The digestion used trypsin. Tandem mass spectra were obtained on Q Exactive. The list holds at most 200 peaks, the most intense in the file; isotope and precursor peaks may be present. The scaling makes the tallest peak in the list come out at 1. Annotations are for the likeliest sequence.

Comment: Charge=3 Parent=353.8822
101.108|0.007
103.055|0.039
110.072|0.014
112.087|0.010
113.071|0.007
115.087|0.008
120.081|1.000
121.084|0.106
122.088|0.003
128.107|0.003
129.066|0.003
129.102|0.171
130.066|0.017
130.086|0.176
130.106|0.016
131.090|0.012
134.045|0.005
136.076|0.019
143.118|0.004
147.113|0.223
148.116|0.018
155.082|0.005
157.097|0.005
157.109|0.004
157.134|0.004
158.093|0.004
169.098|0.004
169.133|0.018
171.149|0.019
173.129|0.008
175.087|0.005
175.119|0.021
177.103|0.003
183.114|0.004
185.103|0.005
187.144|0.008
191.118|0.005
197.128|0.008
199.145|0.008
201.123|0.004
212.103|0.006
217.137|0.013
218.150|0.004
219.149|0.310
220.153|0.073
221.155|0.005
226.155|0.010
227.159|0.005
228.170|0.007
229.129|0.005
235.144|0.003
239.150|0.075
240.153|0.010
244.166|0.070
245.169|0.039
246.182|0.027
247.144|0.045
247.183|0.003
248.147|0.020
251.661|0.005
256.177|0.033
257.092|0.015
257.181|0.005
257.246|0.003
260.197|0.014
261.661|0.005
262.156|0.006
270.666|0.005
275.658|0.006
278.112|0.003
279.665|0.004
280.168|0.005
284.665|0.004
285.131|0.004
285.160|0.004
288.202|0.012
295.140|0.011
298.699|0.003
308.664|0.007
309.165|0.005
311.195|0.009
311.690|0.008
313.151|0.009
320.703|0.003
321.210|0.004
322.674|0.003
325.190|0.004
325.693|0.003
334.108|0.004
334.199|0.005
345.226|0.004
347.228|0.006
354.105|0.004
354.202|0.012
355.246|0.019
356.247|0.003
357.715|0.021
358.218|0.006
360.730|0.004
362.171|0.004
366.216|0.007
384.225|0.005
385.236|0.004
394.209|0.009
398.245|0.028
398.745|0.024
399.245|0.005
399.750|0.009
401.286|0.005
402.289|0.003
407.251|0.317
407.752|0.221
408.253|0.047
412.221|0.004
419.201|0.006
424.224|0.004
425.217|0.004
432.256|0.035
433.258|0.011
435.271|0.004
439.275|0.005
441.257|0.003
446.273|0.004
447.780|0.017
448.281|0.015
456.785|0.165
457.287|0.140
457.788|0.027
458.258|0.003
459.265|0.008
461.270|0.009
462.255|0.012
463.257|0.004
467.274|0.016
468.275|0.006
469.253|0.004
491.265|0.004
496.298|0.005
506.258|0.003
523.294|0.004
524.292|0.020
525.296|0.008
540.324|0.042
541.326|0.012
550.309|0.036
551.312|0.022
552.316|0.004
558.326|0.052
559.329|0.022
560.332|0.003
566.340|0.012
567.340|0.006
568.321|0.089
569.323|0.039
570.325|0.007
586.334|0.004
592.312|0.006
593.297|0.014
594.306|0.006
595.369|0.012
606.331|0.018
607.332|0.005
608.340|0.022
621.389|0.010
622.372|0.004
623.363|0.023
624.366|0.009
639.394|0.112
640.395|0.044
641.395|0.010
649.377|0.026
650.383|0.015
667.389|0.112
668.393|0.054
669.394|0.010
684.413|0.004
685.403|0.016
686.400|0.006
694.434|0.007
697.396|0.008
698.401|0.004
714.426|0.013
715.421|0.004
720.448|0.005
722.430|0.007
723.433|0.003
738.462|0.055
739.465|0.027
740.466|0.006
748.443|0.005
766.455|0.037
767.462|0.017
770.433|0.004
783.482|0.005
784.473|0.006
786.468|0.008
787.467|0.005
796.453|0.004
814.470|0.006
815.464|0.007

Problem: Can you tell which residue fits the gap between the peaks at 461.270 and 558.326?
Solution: Gap of 97.056 observed, consistent with residue mass 97.053 for proline (P).

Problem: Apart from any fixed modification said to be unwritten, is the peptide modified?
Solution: The answer is no.

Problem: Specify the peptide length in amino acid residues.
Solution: Residues: 10.

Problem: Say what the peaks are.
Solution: 101.11 imm(K), 112.09 imm(R-NH3), 120.08 imm(F), 121.08 imm(F) isotope, 122.09 imm(F) 2nd isotope, 129.10 y1-H2O, 130.09 y1-NH3, 130.11 y1-H2O isotope, 131.09 y1-NH3 isotope, 147.11 y1, 148.12 y1 isotope, 155.08 internal PG, 171.15 internal VV-CO, 173.13 internal TV-CO, 183.11 internal TV-H2O, 199.15 internal VV, 201.12 internal TV, 212.10 internal PGG, 219.15 a2, 220.15 a2 isotope, 221.16 a2 2nd isotope, 228.17 y2-H2O, 246.18 y2, 247.14 b2, 247.18 y2 isotope, 251.66 b4++, 256.18 internal VR, 257.18 internal VR isotope, 279.67 y6++, 313.15 internal PGGT, 347.23 y3, 355.25 internal VVR, 356.25 internal VVR isotope, 357.72 y7++, 358.22 y7++ isotope, 398.25 y8-H2O++, 398.75 y8-H2O++ isotope, 399.25 y8-H2O++ 2nd isotope, 407.25 y8++, 407.75 y8++ isotope, 408.25 y8++ 2nd isotope, 412.22 internal PGGTV, 447.78 y9-H2O++, 448.28 y9-H2O++ isotope, 456.79 y9++, 457.29 y9++ isotope, 457.79 y9++ 2nd isotope, 461.27 y5, 558.33 y6, 559.33 y6 isotope, 560.33 y6 2nd isotope, 697.40 y7-NH3, 698.40 y7-NH3 isotope, 714.43 y7, 796.45 b8-H2O

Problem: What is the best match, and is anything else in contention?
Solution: FVVRPGGTVK
Certainty: almost certain

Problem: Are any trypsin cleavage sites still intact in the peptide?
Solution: The peptide contains none.

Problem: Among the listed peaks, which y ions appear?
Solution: y1, y2, y3, y5, y6, y7, y8 and y9.

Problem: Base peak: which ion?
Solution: m/z 120.081 is imm(F): the immonium ion of phenylalanine.